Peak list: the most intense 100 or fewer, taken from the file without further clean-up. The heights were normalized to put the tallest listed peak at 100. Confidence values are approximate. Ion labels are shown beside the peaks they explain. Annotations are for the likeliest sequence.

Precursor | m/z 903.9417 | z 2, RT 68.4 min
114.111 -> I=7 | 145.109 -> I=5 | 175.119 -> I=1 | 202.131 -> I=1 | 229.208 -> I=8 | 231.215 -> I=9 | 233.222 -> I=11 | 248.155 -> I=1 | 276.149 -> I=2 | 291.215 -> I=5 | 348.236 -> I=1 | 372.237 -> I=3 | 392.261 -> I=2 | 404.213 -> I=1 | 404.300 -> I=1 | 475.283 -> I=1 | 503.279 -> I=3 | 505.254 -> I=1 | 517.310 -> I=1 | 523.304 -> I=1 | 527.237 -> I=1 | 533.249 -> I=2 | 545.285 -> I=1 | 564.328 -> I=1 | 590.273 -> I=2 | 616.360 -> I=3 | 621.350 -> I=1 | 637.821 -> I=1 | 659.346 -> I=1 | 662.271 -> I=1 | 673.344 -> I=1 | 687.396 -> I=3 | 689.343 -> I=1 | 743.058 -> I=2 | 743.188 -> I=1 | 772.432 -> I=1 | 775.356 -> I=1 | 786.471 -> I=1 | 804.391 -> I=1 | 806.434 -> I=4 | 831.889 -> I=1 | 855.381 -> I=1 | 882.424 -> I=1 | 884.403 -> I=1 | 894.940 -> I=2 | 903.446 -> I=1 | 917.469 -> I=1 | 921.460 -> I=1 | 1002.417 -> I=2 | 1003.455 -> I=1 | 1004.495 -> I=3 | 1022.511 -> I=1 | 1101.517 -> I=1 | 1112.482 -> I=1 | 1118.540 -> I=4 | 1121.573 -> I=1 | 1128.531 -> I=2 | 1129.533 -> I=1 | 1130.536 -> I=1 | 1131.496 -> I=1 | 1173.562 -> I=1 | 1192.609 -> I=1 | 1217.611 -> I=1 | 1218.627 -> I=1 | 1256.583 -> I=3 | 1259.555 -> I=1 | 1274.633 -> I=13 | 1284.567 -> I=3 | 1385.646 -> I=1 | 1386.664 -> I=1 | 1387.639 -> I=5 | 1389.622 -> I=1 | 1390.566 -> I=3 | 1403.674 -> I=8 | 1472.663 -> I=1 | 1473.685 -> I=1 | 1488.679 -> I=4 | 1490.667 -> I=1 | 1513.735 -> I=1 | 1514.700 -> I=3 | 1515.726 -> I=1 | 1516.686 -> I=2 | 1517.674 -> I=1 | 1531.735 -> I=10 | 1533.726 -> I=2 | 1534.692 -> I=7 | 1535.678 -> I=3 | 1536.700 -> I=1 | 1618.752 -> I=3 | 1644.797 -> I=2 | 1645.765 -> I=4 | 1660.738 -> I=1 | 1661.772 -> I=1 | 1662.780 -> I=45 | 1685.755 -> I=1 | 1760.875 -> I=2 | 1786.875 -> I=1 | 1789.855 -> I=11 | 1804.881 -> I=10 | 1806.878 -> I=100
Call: no peptide assigned
Measured neutral mass: 1805.869 Da

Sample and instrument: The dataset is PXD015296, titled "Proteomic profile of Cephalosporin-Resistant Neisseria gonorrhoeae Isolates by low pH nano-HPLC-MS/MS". The sample is from Neisseria gonorrhoeae. Sample details: material: cells; medium: GC agar; time: 20 h growth; extract: whole-cell lysate, tryptic peptides; itraq channels: reference strain ATCC 49226 (114) and three cephalosporin-resistant clinical isolates (115, 116, 117). Digestion was done with trypsin. MS instrument: Q Exactive.